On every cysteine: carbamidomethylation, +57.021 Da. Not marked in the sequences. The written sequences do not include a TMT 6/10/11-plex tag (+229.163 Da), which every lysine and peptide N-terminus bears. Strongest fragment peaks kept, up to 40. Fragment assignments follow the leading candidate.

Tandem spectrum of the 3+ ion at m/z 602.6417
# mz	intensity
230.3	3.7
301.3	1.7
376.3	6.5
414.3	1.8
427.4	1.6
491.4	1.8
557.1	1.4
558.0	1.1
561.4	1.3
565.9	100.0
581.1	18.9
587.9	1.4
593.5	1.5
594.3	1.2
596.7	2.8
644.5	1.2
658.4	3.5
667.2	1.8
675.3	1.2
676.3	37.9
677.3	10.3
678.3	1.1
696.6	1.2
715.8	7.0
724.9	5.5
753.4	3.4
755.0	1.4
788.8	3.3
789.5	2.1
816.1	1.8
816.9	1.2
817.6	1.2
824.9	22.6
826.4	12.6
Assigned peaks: 376.3 (y1+ +K); 565.9 (y7++); 753.4 (y10++ +LFD); 676.3 (b4+); 715.8 (b10++); 596.7 (p-H2O+++); 677.3 (b4+ 13C)
Proposed peptide: ALFDYNPNEDK plus a sodium ion in place of a proton (+21.982 Da), site not determined
Estimated confidence: 0.90
Other contenders: nothing close
Taxon: Homo sapiens

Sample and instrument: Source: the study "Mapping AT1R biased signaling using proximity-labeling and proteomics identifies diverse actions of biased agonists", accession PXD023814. Species of origin: Homo sapiens. Conditions of this sample: material: cells (streptavidin-enriched proximity-labeled proteins); genotype: doxycycline-inducible AT1R-APEX overexpression; extract: biotin-streptavidin enrichment; method: TMT multiplexed labeling, Orbitrap. Proteins were proteolysed with trypsin. Spectra were acquired by CID fragmentation. MS2 resolution: low (0.5 m/z tolerance).